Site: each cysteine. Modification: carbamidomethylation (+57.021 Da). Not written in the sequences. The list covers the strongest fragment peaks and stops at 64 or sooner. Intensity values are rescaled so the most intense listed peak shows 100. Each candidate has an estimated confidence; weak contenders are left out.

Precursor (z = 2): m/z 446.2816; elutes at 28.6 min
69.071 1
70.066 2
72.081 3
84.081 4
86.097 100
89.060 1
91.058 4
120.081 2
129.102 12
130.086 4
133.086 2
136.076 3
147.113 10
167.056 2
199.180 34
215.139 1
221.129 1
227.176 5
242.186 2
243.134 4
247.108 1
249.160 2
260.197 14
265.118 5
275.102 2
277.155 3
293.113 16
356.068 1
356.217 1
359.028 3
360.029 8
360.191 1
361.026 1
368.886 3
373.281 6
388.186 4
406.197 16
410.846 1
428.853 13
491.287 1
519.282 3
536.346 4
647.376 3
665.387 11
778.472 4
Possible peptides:
1. LIEYLLK - 99%
Formula: C44H74N8O11
Monoisotopic mass: 890.5477 Da
Precursor mass error: +1.1 ppm
Intensity explained: 84%
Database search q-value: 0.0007
Order taken from the database: none
Peak identities:
m/z 84.081: imm K-NH3
m/z 86.097: imm L/I
m/z 129.102: y1-H2O
m/z 130.086: y1-NH3
m/z 136.076: imm Y
m/z 147.113: y1
m/z 199.180: a2
m/z 215.139: int. IE-CO
m/z 227.176: b2
m/z 242.186: y2-H2O
m/z 243.134: int. IE
m/z 249.160: int. YL-CO
m/z 260.197: y2
m/z 265.118: int. EY-CO
m/z 275.102: int. EY-H2O
m/z 277.155: int. YL
m/z 293.113: int. EY
m/z 356.217: b3
m/z 373.281: y3
m/z 388.186: int. IEY-H2O
m/z 406.197: int. IEY
m/z 491.287: a4
m/z 519.282: b4
m/z 536.346: y4
m/z 647.376: y5-H2O
m/z 665.387: y5
m/z 778.472: y6

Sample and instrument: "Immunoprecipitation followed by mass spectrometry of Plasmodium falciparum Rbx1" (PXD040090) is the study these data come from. The specimen is from Plasmodium falciparum 3D7. Sample details: genotype: episomal PfRbx1-myc expression; treatment: Myc-Trap immunoprecipitation; extract: anti-Myc immunoprecipitate eluate. Enzyme used for proteolysis: trypsin. Peptides were fragmented with HCD and the spectra were recorded on Q Exactive HF.